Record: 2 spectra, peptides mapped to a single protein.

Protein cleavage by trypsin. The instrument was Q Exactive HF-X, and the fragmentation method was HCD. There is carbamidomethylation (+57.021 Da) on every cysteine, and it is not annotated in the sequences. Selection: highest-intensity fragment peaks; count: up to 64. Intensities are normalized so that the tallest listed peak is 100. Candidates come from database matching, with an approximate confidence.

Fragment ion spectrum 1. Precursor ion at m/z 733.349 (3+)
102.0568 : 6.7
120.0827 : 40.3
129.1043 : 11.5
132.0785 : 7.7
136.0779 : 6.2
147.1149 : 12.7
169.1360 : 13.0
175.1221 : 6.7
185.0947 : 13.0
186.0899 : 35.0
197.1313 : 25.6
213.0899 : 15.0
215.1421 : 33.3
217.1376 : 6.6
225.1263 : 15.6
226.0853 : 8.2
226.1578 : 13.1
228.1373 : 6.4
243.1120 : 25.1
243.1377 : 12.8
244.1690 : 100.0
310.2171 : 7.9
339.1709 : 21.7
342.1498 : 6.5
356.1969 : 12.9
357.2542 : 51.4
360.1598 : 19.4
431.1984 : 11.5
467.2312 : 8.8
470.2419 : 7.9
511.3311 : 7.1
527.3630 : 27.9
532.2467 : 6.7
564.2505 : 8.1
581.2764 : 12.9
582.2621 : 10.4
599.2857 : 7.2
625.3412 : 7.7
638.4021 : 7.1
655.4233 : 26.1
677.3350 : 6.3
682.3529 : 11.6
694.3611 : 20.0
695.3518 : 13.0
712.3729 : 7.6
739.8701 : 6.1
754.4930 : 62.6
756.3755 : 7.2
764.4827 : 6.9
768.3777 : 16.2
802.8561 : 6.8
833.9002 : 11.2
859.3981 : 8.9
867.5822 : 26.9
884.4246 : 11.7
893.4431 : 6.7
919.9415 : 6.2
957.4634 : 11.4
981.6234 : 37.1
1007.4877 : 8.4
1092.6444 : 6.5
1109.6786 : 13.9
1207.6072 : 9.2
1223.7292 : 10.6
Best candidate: DPFATMGN[Deamidated]GVSLNHMYSVTR
How sure: 0.98
Peak identities: [(120.0827, "Imm-F"), (136.0779, "Imm-Y"), (175.1221, "y1"), (185.0947, "a2"), (213.0899, "b2"), (342.1498, "b3-H2O"), (360.1598, "b3"), (431.1984, "b4"), (532.2467, "b5"), (625.3412, "y5"), (682.3529, "y12^2"), (739.8701, "y13^2"), (756.3755, "y6"), (768.3777, "y14^2"), (833.9002, "y15^2"), (884.4246, "y16^2"), (893.4431, "y7"), (919.9415, "y17^2"), (1007.4877, "y8"), (1207.6072, "y10")]

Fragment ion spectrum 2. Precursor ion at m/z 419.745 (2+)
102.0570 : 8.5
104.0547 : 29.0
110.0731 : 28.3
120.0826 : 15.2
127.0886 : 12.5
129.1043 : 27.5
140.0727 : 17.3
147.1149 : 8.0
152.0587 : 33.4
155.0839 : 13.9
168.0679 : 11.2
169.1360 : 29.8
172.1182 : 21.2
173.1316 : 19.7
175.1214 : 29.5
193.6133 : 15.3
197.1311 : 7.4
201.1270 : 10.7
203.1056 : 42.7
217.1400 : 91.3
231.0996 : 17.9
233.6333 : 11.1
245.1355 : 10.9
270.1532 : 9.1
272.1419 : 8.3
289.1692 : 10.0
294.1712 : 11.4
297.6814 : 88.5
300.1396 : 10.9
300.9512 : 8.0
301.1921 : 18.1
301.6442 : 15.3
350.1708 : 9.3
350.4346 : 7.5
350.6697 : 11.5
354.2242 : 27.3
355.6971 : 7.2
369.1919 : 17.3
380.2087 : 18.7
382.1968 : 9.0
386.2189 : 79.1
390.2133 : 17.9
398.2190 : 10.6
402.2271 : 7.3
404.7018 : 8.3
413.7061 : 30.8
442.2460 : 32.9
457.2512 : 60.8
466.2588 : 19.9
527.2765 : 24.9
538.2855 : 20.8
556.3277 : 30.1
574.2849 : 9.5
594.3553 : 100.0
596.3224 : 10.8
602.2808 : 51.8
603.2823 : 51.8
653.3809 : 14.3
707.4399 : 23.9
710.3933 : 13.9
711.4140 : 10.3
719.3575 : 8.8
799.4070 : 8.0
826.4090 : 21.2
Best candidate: MLHRPGK
How sure: 0.90
Peak identities: [(104.0547, "Imm-M"), (110.0731, "Imm-H"), (129.1043, "y1-H2O"), (147.1149, "y1"), (217.1400, "a2"), (245.1355, "b2"), (289.1692, "y5-NH3^2"), (297.6814, "y5^2"), (301.1921, "y3"), (354.2242, "y6^2"), (382.1968, "b3"), (594.3553, "y5"), (707.4399, "y6")]

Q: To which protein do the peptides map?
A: Arginine deiminase (arcA, A0AAW8RAT9, Carnobacterium divergens).

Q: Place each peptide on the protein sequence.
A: MLHRPGK (20-26), DPFATMGNGVSLNHMYSVTR (164-183).

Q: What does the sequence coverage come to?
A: The protein has 412 residues and they cover 27 of them (7%).